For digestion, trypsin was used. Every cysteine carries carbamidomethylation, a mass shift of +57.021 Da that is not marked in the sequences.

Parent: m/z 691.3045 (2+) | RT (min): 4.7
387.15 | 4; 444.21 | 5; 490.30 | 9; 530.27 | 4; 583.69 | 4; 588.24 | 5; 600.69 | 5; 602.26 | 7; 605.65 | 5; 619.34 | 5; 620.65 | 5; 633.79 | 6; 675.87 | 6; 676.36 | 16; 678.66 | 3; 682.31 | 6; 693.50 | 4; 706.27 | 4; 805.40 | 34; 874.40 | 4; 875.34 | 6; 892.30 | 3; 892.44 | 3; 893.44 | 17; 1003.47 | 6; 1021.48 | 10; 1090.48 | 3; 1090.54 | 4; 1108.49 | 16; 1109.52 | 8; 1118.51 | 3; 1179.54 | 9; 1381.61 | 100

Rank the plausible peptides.
1. DSASESEGEKAGSK (confidence 0.99)

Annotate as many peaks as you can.
490.30: y5
619.34: y6
633.79: y13²⁺
676.36: y7
682.31: p-H2O²⁺
805.40: y8
892.44: y9
1003.47: y10-H2O
1021.48: y10
1090.48: y11-H2O
1108.49: y11
1179.54: y12
1381.61: p